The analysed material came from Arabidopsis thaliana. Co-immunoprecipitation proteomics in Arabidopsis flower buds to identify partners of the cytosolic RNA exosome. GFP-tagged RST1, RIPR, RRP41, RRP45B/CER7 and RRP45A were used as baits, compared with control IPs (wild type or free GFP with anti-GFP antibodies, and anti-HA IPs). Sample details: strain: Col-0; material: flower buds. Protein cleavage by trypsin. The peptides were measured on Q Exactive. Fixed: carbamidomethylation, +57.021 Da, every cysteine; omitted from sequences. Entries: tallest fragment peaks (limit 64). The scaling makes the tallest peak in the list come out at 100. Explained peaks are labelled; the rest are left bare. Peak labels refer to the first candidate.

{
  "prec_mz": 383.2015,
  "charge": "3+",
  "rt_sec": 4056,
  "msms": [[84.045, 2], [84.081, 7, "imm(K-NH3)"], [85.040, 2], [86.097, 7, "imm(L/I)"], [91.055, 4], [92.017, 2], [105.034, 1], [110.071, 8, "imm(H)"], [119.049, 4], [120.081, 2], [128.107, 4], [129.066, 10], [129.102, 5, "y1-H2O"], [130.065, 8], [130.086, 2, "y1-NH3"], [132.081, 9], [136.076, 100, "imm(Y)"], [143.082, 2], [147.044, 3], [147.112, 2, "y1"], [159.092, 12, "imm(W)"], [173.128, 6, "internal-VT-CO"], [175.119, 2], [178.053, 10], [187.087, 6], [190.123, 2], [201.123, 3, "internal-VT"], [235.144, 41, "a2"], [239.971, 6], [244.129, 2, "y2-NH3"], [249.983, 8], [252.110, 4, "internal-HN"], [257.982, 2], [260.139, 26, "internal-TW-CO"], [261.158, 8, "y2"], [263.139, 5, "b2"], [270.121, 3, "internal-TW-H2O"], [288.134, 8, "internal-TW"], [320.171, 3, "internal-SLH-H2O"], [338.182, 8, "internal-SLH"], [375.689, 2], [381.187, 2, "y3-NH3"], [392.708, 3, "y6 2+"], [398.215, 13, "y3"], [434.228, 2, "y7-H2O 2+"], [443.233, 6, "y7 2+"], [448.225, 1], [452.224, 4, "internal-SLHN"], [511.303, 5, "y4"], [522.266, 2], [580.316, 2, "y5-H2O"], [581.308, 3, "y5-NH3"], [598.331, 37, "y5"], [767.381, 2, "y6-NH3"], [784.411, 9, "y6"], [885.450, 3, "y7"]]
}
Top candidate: YVTWSLHNK (almost certain)
Mods: none
Formula: C54H78N14O14
Monoisotopic mass: 1146.5822 Da
Intensity explained: 79%
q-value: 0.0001
Neutral mass: 1146.583 Da
Order not fixed by the main ion series: Y1-V2